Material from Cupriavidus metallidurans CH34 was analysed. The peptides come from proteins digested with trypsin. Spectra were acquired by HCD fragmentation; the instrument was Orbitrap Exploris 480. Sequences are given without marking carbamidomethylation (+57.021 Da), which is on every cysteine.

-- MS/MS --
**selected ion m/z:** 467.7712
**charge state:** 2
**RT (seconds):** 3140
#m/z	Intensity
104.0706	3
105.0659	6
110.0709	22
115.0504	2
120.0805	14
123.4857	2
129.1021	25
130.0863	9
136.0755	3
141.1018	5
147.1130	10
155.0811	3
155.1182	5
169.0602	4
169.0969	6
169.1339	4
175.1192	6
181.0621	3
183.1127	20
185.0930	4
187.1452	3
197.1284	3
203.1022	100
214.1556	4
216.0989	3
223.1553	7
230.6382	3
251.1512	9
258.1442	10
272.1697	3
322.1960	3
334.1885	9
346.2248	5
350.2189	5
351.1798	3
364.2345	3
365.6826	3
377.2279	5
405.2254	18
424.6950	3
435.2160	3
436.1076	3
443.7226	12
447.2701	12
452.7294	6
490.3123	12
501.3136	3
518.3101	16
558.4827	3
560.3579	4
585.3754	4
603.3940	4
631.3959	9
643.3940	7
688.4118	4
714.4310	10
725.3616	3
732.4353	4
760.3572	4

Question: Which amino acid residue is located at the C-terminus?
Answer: S, that is, serine.

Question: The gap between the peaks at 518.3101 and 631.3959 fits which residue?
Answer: A residue mass of 113.0841, that of leucine or isoleucine (L/I), matches the observed gap of 113.0858.

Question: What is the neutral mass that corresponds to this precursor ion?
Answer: Taking the proton mass 1.00728 off the m/z and then multiplying by 2 gives 933.528 Da.

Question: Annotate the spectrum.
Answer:
- y2, 203.1022
- y6^2, 334.1885
- b2, 169.0969
- b4, 405.2254
- b5, 518.3101
- b6, 631.3959
- b7, 732.4353
- y2-H2O, 185.0930
- b7-H2O, 714.4310
- a2, 141.1018
- a4, 377.2279
- a5, 490.3123
- a6, 603.3940
- int(PV-CO), 169.1339
- int(PV), 197.1284
- int(HI-CO), 223.1553
- int(HI), 251.1512
- int(VHI), 350.2189
- int(HIL), 364.2345
- int(PVHI), 447.2701
- int(PVHIL), 560.3579
- immonium H, 110.0709

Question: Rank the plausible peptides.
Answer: APVHILTPS (prob. 98%)

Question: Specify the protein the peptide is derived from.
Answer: Fused malic enzyme oxidoreductase phosphotransacetylase (maeB1, Q1LIV8), residues 832 to 840.

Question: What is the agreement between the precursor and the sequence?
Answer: Theoretical m/z = 467.7715, thus error = -0.6 ppm.

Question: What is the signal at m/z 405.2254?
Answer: Assignment for m/z 405.2254: b4, i.e. the first 4 residues (APVH), charge 1+.

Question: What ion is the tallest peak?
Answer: mz=203.1022; ion=y2; description=the last 2 residues (PS), charge 1+